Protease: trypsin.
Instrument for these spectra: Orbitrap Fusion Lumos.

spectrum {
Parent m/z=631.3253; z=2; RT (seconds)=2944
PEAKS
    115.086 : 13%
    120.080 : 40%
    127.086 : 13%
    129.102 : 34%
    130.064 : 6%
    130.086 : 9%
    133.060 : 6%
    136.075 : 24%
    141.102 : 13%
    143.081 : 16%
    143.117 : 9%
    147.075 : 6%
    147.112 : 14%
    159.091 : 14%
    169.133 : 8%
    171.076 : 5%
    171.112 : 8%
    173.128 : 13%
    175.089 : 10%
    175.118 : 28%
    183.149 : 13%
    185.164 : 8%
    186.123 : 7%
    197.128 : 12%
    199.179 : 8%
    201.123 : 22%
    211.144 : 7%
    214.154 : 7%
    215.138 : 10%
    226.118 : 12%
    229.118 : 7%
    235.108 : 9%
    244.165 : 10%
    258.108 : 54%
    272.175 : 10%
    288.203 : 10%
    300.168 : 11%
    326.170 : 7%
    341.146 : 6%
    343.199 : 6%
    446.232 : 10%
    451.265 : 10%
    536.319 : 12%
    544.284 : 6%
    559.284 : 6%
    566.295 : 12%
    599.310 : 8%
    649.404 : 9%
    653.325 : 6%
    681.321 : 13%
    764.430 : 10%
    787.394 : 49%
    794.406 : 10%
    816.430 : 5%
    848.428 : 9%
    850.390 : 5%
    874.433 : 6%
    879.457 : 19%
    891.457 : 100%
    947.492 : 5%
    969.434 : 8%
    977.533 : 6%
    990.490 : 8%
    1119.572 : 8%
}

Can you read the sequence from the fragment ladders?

Precursor m/z 631.3253, charge 2+, neutral mass 1260.636 Da.

From the C-terminus, the y series, with water plus one proton (19.018) as its origin:
y1 175.118: +156.100 = R
y2 288.203: +113.085 = L/I
y3 451.265: +163.062 = Y
y4 566.295: +115.030 = D
y5 681.321: +115.026 = D
y6 794.406: +113.085 = L/I
y7 891.457: +97.051 = P
y9 1119.572: +228.115 = maybe D + L/I, or E + V; order not shown
Last y -> MH+ (whole peptide): 142.07 = possibly A + A

The b series is read from the N-terminus and starts from a proton (1.007):
b2 143.081: +142.074 = possibly A + A
b3 258.108: +115.027 = D

Joining the ladders at b 258.108 and y 891.457: 113.09 = L/I

What the steps support is <gap 142.074>DLPLDDYLR; they leave the rest open. Each L may be isoleucine.

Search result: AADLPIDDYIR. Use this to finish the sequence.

142.074 = AA (calculated 142.074)
Total: 1260.635 Da calculated, 1260.636 Da from the precursor.

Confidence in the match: confident, 99%
Fragment matches: y7+ at 891.457; b3+ at 258.108; y1+ at 175.118; immonium Y at 136.075; b2+ at 143.081; a2+ at 115.086; y5+ at 681.321; y4+ at 566.295; y7++ at 446.232; y3+ at 451.265; y6+ at 794.406; y2+ at 288.203; y9+ at 1119.572; internal-DLP at 326.170; y7-NH3+ at 874.433